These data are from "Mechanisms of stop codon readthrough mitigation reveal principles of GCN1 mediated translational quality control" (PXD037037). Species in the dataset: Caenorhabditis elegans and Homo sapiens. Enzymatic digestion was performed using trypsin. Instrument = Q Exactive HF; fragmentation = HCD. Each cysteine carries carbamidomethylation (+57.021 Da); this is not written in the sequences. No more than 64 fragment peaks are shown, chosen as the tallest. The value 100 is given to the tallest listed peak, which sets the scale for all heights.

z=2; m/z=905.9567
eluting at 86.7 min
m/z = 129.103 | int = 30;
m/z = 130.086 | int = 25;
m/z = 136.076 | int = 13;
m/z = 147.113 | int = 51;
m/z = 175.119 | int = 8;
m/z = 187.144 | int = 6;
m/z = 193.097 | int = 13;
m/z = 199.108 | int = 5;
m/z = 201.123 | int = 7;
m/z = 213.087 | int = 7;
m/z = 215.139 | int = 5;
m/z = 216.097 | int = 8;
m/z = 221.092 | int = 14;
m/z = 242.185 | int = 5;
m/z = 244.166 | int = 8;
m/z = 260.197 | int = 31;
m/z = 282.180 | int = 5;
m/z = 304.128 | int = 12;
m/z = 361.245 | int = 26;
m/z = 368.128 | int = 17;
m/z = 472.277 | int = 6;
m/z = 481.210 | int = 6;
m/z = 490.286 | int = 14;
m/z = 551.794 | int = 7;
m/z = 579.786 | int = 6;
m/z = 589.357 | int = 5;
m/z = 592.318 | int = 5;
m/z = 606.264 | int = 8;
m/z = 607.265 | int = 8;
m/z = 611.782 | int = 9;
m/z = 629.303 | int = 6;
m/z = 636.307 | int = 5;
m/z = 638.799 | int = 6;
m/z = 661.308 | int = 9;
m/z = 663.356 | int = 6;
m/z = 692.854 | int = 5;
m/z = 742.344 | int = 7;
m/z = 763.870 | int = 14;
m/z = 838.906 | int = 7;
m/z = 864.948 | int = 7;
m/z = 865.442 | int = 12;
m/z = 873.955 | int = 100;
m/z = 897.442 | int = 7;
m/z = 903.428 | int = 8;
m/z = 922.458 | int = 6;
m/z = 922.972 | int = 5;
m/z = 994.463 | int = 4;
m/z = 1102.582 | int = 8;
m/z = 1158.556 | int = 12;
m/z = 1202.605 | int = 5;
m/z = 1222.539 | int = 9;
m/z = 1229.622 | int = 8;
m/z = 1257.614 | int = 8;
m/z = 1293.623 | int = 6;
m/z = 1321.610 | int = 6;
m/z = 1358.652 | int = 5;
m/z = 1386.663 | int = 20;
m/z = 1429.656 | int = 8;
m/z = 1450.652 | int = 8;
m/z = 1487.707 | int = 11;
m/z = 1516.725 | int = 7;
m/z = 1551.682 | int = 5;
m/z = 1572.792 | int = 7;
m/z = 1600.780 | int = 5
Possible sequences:
1. GYM[+15.9949]LLDRENNVETLK [very high, 99%]
Bond coverage: 10 of 14 | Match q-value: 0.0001 | Source protein: Fatty acid synthase (fasn-1, P91871) | Species: Caenorhabditis elegans
Assigned peaks: 147.113 y1 | 260.197 y2 | 361.245 y3 | 490.286 y4 | 589.357 y5 | 1102.582 y9 | 551.794 y9^2 | 221.092 b2 | 368.128 b3 | 481.210 b4 | 994.463 b8 | 1222.539 b10 | 611.782 b10^2 | 1321.610 b11 | 661.308 b11^2 | 1450.652 b12 | 1551.682 b13 | 129.103 y1-H2O | 130.086 y1-NH3 | 242.185 y2-H2O | 472.277 y4-H2O | 1572.792 y13-H2O | 304.128 b3-CH4SO | 1158.556 b10-CH4SO | 1257.614 b11-CH4SO | 1386.663 b12-CH4SO | 1487.707 b13-CH4SO | 193.097 a2 | 1293.623 a11 | 873.955 p-CH4SO^2 | 897.442 p-NH3^2 | 187.144 internal TL-CO | 215.139 internal TL | 136.076 imm(Y)